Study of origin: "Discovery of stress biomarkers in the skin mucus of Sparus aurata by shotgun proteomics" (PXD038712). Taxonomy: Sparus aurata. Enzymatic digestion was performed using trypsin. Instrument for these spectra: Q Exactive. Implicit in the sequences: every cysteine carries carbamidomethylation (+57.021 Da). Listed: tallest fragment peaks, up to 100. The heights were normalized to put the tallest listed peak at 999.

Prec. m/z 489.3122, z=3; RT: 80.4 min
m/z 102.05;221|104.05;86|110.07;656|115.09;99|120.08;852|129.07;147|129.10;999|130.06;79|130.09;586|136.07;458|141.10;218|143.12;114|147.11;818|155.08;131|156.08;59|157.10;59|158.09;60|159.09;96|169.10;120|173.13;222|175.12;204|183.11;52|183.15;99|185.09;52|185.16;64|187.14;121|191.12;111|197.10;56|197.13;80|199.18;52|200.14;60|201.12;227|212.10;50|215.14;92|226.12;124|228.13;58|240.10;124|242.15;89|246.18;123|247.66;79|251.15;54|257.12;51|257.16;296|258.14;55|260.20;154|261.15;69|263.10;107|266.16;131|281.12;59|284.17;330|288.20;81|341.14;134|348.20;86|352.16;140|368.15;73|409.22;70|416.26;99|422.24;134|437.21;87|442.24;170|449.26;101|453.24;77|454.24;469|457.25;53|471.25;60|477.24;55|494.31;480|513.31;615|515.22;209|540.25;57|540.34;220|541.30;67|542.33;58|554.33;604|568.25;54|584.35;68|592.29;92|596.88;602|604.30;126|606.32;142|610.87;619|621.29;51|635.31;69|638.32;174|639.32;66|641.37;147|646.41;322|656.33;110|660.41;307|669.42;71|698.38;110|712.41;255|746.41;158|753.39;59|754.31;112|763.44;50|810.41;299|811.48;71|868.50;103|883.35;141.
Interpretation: GRIDVVTRPLIVK
Assignment confidence: almost certain, 99%
Modifications: none | Formula: C66H120N20O17 | Monoisotopic mass: 1464.9140 Da | Explained intensity: 25% | Backbone bonds with an ion: 6 of 12
Marked peaks:
- y1-H2O, 129.10
- y1, 147.11
- b11++, 610.87
- b10++, 554.33
- y1-NH3, 130.09
- b12++, 660.41
- b4, 442.24
- y2, 246.18
- b8++, 449.26
- b5, 541.30
- b2-NH3, 197.10
Likely interfering peptide: DLAHMADEAPQLR [z=3] - y1 175.12, y2 288.20, y3 416.26, b4 437.21, y4 513.31, b5 568.25, y5 584.35, b7 754.31, b8 883.35